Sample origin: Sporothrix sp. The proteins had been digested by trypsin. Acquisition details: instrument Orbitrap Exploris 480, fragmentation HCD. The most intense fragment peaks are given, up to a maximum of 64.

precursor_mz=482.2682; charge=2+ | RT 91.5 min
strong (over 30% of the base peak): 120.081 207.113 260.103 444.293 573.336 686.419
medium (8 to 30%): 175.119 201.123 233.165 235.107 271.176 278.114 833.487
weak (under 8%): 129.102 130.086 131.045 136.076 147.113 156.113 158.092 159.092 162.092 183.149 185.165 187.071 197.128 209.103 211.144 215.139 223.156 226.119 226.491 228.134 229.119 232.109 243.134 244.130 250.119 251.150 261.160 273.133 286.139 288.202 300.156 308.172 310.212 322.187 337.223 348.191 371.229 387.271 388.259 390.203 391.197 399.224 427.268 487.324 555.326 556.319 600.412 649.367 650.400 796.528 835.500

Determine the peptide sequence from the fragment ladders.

The uncharged mass of the precursor at m/z 482.2682 (2+) is 962.522 Da.

y series, read from the C-terminus, starting from water plus a proton (19.018):
y1 175.119: +156.101 = R
y2 288.202: +113.083 = L/I
y3 387.271: +99.069 = V
y4 444.293: +57.022 = G
y5 573.336: +129.043 = E
y6 686.419: +113.083 = L/I
y7 833.487: +147.068 = F
Gap from the last y ion to MH+: 130.04 = S with the terminal +43.01

b series (read from the N-terminus; start 1.007, a proton):
b1 131.045: +130.038 = S with the terminal +43.01
b2 278.114: +147.069 = F
b3 391.197: +113.083 = L/I

Assigned peptide (+43.01)-SFLEGVIR, theoretical mass 962.519 Da. These steps cannot tell L from I.

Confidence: probable, 90%
Peak assignments: Imm-F 120.081; b1 131.045; y1-NH3 158.092; y1 175.119; internal-EG 187.071; internal-LE-CO 215.139; internal-FL-CO 233.165; internal-LE 243.134; a2 250.119; b2-H2O 260.103; internal-FL 261.160; y2-NH3 271.176; b2 278.114; internal-EGV 286.139; y2 288.202; internal-LEG 300.156; y3 387.271; internal-FLE 390.203; b3 391.197; internal-LEGV 399.224; y4-NH3 427.268; y4 444.293; y5-H2O 555.326; y5 573.336; y6 686.419; y7 833.487